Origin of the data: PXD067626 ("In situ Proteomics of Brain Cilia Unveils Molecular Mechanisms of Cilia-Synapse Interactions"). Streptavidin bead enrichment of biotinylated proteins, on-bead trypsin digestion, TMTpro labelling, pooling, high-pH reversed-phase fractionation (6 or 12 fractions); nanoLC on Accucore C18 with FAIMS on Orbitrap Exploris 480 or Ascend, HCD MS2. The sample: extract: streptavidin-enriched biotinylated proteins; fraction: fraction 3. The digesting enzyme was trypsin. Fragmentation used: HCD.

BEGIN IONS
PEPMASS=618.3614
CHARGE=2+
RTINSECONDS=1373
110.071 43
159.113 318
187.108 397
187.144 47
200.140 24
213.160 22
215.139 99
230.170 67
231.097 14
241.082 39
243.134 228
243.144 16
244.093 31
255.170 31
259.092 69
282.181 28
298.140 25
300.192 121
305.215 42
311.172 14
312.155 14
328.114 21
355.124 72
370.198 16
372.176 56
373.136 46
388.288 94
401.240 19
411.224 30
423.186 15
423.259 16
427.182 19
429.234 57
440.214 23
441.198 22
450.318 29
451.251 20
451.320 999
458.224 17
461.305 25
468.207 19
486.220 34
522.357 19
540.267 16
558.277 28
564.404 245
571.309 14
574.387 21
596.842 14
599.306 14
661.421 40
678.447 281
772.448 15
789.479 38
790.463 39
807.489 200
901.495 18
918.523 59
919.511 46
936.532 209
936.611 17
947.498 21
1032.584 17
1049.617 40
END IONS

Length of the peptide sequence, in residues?
Length: 8 residues.

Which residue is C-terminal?
Lysine (K).

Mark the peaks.
y1 451.32
y2 564.40
y3 678.45
y4 807.49
y5 936.53
y6 1049.62
b2 187.11
b3 300.19
b4 429.23
b5 558.28
y3-NH3 661.42
y4-H2O 789.48
y4-NH3 790.46
y5-H2O 918.52
y5-NH3 919.51
y6-NH3 1032.58
b3-H2O 282.18
b4-H2O 411.22
b5-H2O 540.27
a2 159.11
a4 401.24
VI internal 213.16
IE-CO internal 215.14
EE-CO internal 231.10
EE-H2O internal 241.08
IE internal 243.13
EN internal 244.09
EE internal 259.09
EEN-H2O internal 355.12
IEE internal 372.18
EEN internal 373.14
IEEN internal 486.22
tag ion 305.22

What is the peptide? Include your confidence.
SVIEENIK[+304.2071]
Assignment confidence: very strong, 99%

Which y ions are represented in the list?
y1, y2, y3, y4, y5 and y6.

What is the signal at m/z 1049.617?
m/z: 1049.617 | Ion: y6 | Description: the last 6 residues (IEENIK), charge 1+

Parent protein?
Acetyl-CoA carboxylase 1 (Acaca, Q5SWU9), residues 2285 to 2292.